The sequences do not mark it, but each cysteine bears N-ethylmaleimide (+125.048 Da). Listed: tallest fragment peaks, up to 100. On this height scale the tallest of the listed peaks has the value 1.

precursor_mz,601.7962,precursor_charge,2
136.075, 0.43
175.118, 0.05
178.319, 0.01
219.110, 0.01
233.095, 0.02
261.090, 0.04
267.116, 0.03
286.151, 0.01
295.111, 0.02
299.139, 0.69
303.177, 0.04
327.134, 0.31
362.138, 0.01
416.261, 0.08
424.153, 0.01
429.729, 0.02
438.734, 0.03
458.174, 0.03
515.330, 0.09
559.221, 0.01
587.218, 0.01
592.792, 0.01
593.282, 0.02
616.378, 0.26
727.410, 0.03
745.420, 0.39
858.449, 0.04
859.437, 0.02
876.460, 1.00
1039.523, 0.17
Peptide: YYMETVLQR - secure, 99%
Modified residues: none
Elemental formula: C54H83N13O16S
Calculated monoisotopic mass: 1201.5801 Da
Neutral mass: 1201.578 Da
Labelled peaks: 876.460 is y7 | 299.139 is a2 | 136.075 is immonium Y | 745.420 is y6 | 327.134 is b2 | 616.378 is y5 | 1039.523 is y8 | 515.330 is y4 | 416.261 is y3 | 175.118 is y1 | 858.449 is y7-H2O | 261.090 is internal ME | 303.177 is y2 | 438.734 is y7^2 | 458.174 is b3 | 727.410 is y6-H2O | 267.116 is internal YM-CO | 429.729 is y7-H2O^2 | 233.095 is internal ME-CO | 295.111 is internal YM | 859.437 is y7-NH3 | 593.282 is parent-NH3^2 | 587.218 is b4 | 362.138 is internal MET | 424.153 is internal YME | 559.221 is a4 | 592.792 is parent-H2O^2 | 286.151 is y2-NH3

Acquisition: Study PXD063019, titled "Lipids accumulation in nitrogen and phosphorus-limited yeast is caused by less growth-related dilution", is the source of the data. Species in the dataset: Yarrowia lipolytica and Rhodotorula toruloides. Experimental condition: strain: IFO0880; material: cells; method: label-free data-dependent acquisition, Orbitrap Fusion Lumos. The protein sample was treated with trypsin for digestion. Fragmentation type: HCD.